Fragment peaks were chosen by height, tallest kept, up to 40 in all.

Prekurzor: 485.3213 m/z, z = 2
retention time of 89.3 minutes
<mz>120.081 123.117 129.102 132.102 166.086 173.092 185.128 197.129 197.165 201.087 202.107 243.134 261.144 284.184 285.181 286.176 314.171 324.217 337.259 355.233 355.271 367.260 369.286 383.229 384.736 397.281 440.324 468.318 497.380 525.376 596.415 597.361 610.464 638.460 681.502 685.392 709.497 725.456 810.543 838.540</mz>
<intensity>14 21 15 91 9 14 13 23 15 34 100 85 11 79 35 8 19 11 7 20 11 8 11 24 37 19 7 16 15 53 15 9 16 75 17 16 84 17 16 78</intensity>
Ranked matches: {"KLLGLLAEL": "very strong, 99%"}
Modified residues: none
Molecular formula: C46H84N10O12
Theoretical neutral mass: 968.6270 Da
Error: +1.1 ppm
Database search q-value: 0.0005
Protein match: Nuclear receptor subfamily 1 group I member 3 (NR1I3, Q14994)
Residues: 315-323
Protein's organism: Homo sapiens
Interpreted peaks: y1 +L 132.102, y2 +E 261.144, b3 +KLL 355.271, b5 +GL 525.376, b6 +L 638.460, b7 +A 709.497, b8 +E 838.540, y2-H2O 243.134, y3-H2O 314.171, y6-H2O 597.361, b3-H2O 337.259, a5 497.380, a6 610.464, a7 681.502, a8 810.543, internal AE-CO 173.092, internal LA 185.128, internal AE 201.087, internal GLLA 355.233, internal LLGL 397.281

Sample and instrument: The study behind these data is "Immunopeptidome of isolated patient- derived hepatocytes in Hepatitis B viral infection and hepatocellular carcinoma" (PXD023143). The sample is from Homo sapiens. The sample: extract: HLA-I bound peptides (immunoprecipitation). Sample preparation did not include digestion with a protease. Instrument: Orbitrap Fusion Lumos, HCD.